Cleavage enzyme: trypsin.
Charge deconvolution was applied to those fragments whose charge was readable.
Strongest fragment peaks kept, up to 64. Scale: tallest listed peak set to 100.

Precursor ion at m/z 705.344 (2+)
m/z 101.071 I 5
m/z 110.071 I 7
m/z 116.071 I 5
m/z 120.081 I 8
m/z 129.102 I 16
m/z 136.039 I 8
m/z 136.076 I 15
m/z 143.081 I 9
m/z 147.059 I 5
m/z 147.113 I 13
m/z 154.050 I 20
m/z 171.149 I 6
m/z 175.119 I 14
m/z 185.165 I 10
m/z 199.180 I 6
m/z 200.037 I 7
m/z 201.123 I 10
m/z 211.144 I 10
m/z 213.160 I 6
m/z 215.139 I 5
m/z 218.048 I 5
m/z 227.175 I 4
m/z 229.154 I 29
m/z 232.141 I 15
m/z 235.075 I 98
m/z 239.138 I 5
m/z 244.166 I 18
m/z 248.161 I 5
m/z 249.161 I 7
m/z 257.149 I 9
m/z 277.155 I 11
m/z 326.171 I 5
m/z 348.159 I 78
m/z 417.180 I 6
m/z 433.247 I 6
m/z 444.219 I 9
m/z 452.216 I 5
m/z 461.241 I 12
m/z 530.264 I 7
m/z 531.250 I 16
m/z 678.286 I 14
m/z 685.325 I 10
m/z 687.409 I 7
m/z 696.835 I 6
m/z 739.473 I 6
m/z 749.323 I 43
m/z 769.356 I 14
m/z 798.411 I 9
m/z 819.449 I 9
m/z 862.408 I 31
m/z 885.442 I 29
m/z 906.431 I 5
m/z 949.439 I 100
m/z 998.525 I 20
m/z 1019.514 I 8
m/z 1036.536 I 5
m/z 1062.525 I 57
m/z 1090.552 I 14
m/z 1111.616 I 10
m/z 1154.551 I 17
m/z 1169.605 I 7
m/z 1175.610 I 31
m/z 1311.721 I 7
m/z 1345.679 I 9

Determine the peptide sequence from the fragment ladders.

Precursor neutral mass is 1408.673 Da (m/z 705.344, charge state 2+).

y ions: C-terminus first, starting mass water plus a proton (19.018):
y1 175.119: +156.101 = R
y2 232.141: +57.022 = G
y4 444.219: +212.078 = maybe D + P; order not shown
y5 531.250: +87.031 = S
y6 678.286: +147.036 = M(+15.99)
y7 749.323: +71.037 = A
y8 862.408: +113.085 = L/I
y9 949.439: +87.031 = S
y10 1062.525: +113.086 = L/I
y11 1175.610: +113.085 = L/I
What is left from the last y ion to MH+: 234.07 = maybe M(+15.99) + S; order not shown

b series, read from the N-terminus, beginning at a proton (1.007):
b2 235.075: +234.068 = maybe M(+15.99) + S; order not shown
b3 348.159: +113.084 = L/I
b4 461.241: +113.082 = L/I

So far the sequence reads (234.068 Da)LLSLAM[Oxidation]S(212.078 Da)GR, with masses in place of the unread parts. L stands for leucine or isoleucine, which have the same mass.

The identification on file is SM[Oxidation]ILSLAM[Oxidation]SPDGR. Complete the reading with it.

SM[Oxidation] accounts for the 234.068 gap (calc. 234.067).
PD accounts for the 212.078 gap (calc. 212.080).
Peptide mass: 1408.669 Da (calculated).

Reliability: confident
Peak assignments:
175.119,y1
199.180,int(IL-CO)
201.123,int(LS)
227.175,int(IL)
232.141,y2
235.075,b2
348.159,b3
433.247,a4
444.219,y4
461.241,b4
530.264,b5-H2O
531.250,y5
678.286,y6
685.325,y7-CH4SO
696.835,prec-NH3++
749.323,y7
798.411,y8-CH4SO
862.408,y8
885.442,y9-CH4SO
949.439,y9
998.525,y10-CH4SO
1062.525,y10
1111.616,y11-CH4SO
1175.610,y11